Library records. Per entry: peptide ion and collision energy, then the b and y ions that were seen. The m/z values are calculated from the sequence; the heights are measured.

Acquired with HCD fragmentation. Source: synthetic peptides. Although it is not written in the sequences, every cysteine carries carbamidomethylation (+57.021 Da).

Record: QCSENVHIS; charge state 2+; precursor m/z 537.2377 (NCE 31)
106.050   4% y_1
110.071   100% immonium H
219.134   19% y_2
289.096   18% b_2
356.193   74% y_3
376.129   2% b_3
393.193   4% y_7^2
428.174   22% b_7^2
455.261   19% y_4
473.208   6% y_8^2
484.716   5% b_8^2
505.171   2% b_4
569.304   37% y_5
619.214   3% b_5
698.347   21% y_6
718.282   13% b_6
785.379   75% y_7
855.341   4% b_7
945.409   12% y_8

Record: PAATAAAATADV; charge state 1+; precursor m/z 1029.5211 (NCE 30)
169.097   22% b_2
233.113   6% y_2
240.134   59% b_3
341.182   52% b_4
412.219   66% b_5
483.256   100% b_6
554.293   87% b_7
625.330   51% b_8
726.378   18% b_9
797.415   11% b_10
912.442   22% b_11

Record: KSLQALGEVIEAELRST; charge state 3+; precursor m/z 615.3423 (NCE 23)
120.066   19% y_1
207.098   23% y_2
338.685   9% y_6^2
363.199   25% y_3
403.206   9% y_7^2
414.235   15% b_8^2
457.277   5% b_4
459.748   26% y_8^2
463.769   37% b_9^2
476.283   33% y_4
509.282   4% y_9^2
520.311   26% b_10^2
584.832   34% b_11^2
605.325   48% y_5
620.351   17% b_12^2
641.398   9% b_6
676.362   78% y_6
684.872   14% b_13^2
805.405   93% y_7
819.465   67% b_15^2
827.462   49% b_8
862.981   22% b_16^2
918.489   28% y_8
926.531   100% b_9
1039.615   25% b_10
1168.657   5% b_11

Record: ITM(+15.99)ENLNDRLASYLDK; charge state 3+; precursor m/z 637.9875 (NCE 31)
147.113   17% y_1
215.139   25% b_2
262.140   24% y_2
362.174   1% b_3
375.224   10% y_3
483.274   3% y_8^2
538.287   6% y_4
540.788   3% y_9^2
597.809   13% y_10^2
625.319   8% y_5
654.351   13% y_11^2
696.356   5% y_6
711.373   39% y_12^2
775.894   90% y_13^2
832.387   2% b_7
849.412   100% y_14^2
899.936   79% y_15^2
965.541   4% y_8
1194.611   2% y_10

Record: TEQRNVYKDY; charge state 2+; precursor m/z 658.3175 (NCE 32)
182.081   8% y_1
231.098   9% b_2
297.108   13% y_2
315.154   3% b_5^2
364.688   6% b_6^2
425.203   27% y_3
446.220   1% b_7^2
510.267   4% b_8^2
515.257   6% b_4
543.272   7% y_8^2
567.781   81% b_9^2
588.266   7% y_4
607.794   2% y_9^2
629.300   19% b_5
728.369   58% b_6
891.432   100% b_7
957.479   3% y_7
1019.527   21% b_8
1085.537   7% y_8
1134.554   3% b_9

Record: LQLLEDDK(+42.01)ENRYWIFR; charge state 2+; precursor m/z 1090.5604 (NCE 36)
175.119   45% y_1
242.150   100% b_2
322.187   16% y_2
355.234   35% b_3
435.271   10% y_3
621.351   12% y_4
677.357   94% y_9^2
734.870   62% y_10^2
784.414   23% y_5
792.384   23% y_11^2
913.447   5% y_13^2
969.989   6% y_14^2

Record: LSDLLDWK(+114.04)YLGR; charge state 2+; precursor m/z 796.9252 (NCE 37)
175.119   12% y_1
201.123   24% b_2
232.140   21% y_2
316.150   78% b_3
345.224   12% y_3
429.234   16% b_4
508.288   31% y_4
657.345   4% b_6
750.426   32% y_5
936.505   82% y_6
1051.532   100% y_7
1164.616   63% y_8
1277.700   12% y_9
1392.727   11% y_10
1479.759   7% y_11

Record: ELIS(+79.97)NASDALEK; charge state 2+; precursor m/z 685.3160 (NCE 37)
147.113   66% y_1
243.134   100% b_2
276.155   56% y_2
389.239   53% y_3
460.277   75% y_4
575.304   49% y_5
662.336   91% y_6
733.373   66% y_7
847.416   31% y_8
1014.414   21% y_9